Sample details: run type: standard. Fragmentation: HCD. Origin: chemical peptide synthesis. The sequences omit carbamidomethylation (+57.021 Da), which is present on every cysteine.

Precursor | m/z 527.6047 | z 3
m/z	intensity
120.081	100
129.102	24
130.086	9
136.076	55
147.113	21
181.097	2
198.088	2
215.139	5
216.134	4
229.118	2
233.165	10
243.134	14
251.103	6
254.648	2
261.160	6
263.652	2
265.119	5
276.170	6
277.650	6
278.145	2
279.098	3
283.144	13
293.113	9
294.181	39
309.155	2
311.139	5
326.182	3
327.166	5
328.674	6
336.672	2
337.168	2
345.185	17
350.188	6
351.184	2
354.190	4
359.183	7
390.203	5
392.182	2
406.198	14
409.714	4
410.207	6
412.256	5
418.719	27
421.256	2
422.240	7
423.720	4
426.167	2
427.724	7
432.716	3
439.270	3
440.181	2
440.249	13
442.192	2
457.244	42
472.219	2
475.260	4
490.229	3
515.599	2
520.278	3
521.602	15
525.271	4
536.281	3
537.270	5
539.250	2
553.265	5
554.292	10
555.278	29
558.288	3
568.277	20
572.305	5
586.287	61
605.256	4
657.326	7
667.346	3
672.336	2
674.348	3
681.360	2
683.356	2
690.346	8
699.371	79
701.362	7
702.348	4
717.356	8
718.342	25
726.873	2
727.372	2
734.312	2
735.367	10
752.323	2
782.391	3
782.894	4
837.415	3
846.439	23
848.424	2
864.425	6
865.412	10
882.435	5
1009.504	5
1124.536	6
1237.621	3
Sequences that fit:
* QSKIDYFLEYFK (prob. 0.99)
Monoisotopic mass: 1579.7922 Da
Precursor error: +0.0 ppm
Share of listed intensity explained: 82%
Ions assigned:
147.113: y1+ +K
294.181: y2+ +F
457.244: y3+ +Y
586.287: y4+ +E
699.371: y5+ +L
350.188: y5++
846.439: y6+ +F
423.720: y6++
1009.504: y7+ +Y
1124.536: y8+ +D
1237.621: y9+ +I
683.356: y10++ +K
726.873: y11++ +S
572.305: b5+
735.367: b6+ +Y
882.435: b7+ +F
129.102: y1-H2O+
130.086: y1-NH3+
276.170: y2-H2O+
568.277: y4-H2O+
681.360: y5-H2O+
674.348: y10-H2O++
198.088: b2-H2O+
326.182: b3-H2O+
327.166: b3-NH3+
439.270: b4-H2O+
440.249: b4-NH3+
554.292: b5-H2O+
555.278: b5-NH3+
277.650: b5-H2O++
278.145: b5-NH3++
717.356: b6-H2O+
718.342: b6-NH3+
359.183: b6-H2O++
864.425: b7-H2O+
865.412: b7-NH3+
432.716: b7-H2O++
521.602: parent-H2O+++
215.139: internal LE-CO
216.134: internal SK
229.118: internal ID
233.165: internal FL-CO
243.134: internal LE
251.103: internal DY-CO
261.160: internal FL
265.119: internal EY-CO
279.098: internal DY
283.144: internal YF-CO
293.113: internal EY
311.139: internal YF
390.203: internal FLE
392.182: internal IDY
406.198: internal LEY
426.167: internal DYF
440.181: internal EYF
520.278: internal KIDY
539.250: internal IDYF
553.265: internal YFLE
120.081: immonium F
136.076: immonium Y
727.372: y11++ iso1